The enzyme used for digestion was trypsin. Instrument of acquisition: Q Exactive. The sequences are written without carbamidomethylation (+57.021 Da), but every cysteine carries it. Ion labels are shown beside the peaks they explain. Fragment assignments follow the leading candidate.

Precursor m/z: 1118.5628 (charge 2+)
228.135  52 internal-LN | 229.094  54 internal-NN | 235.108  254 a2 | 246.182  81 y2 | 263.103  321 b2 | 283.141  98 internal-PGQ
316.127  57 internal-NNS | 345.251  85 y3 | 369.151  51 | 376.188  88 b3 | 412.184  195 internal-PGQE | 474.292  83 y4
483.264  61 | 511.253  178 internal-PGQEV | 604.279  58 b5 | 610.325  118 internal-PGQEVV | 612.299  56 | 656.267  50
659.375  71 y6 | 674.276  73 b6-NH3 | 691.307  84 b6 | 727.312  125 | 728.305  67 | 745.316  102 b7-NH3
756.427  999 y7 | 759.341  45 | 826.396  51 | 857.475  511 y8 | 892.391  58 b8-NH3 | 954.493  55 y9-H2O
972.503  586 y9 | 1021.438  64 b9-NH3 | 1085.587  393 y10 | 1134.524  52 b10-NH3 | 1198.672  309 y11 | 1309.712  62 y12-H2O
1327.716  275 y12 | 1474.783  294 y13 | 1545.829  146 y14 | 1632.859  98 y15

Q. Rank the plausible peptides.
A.
1. DFLNNSAFELIDTPGQEVVK (prob. 0.99)

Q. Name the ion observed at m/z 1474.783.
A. The peak at m/z 1474.783 is the ion y13, which here means the last 13 residues (FELIDTPGQEVVK), charge 1+.

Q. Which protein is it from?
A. Mitochondrial acidic protein MAM33 (FUG_LOCUS244940, A0A2H3FM51, Gibberella zeae), residues 87 to 106.

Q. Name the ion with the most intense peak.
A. The m/z 756.427 peak is y7, meaning the last 7 residues (PGQEVVK), charge 1+.